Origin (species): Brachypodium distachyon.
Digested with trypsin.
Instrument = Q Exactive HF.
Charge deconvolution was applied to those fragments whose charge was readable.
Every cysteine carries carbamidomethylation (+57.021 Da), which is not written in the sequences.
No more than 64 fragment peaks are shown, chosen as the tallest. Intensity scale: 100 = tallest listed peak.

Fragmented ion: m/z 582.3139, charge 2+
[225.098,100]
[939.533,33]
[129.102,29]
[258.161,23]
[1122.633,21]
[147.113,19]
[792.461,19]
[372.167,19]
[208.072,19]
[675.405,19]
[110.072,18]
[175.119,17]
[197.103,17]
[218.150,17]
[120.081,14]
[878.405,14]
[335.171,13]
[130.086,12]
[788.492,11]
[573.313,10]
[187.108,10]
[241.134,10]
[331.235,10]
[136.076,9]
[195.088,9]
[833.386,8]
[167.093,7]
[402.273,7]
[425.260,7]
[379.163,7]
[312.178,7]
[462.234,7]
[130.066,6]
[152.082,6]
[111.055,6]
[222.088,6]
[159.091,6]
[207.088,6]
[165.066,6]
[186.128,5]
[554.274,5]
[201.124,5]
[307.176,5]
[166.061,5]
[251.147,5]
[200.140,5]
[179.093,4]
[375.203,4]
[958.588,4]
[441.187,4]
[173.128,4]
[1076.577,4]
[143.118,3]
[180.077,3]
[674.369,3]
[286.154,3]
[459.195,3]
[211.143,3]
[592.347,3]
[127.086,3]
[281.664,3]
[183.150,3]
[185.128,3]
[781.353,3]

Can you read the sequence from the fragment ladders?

The 2+ precursor at m/z 582.3139 corresponds to a neutral mass of 1162.613 Da.

y series, C-terminal residue first, counted from water plus a proton (19.018):
y1 147.113: +128.095 = K
y2 218.150: +71.037 = A
y3 331.235: +113.085 = L/I
y4 402.273: +71.038 = A
y5 592.347: +190.074 = W(+3.99)
y7 792.461: +200.114 = perhaps L/I + S, or T + V (order unknown)
y8 939.533: +147.072 = F
y9 1076.577: +137.044 = H
From the end of the y ladder to the whole peptide (MH+): 87.04 = S

Starting from a proton (1.007), the b series reads from the N-terminus:
b2 225.098: +224.091 = perhaps H + S (order unknown)
b3 372.167: +147.069 = F
b4 459.195: +87.028 = S
b? 833.386: +374.191 = an unassigned stretch
The whole peptide (MH+ - H2O) lies 312.22 above the last b ion, matching an unassigned stretch

b 459.195 plus y 592.347 differs from the neutral mass plus two protons by 113.09 = L/I

Answer: the peptide is SHFSIW(kyn)ALAK, with calculated mass 1162.613 Da. The mass differences alone cannot distinguish L from I.

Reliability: 90%
Peak labels: 147.113 (y1), 218.150 (y2), 331.235 (y3), 402.273 (y4), 592.347 (y5), 792.461 (y7), 939.533 (y8), 1076.577 (y9), 225.098 (b2), 372.167 (b3), 459.195 (b4), 833.386 (b7), 129.102 (y1-H2O), 130.086 (y1-NH3), 200.140 (y2-H2O), 201.124 (y2-NH3), 207.088 (b2-H2O), 441.187 (b4-H2O), 554.274 (b5-H2O), 197.103 (a2), 573.313 (precursor-H2O++), 185.128 (AL internal), 375.203 (IW(kyn)A internal), 462.234 (SIW(kyn)A internal), 110.072 (immonium H), 120.081 (immonium F), 159.091 (immonium W)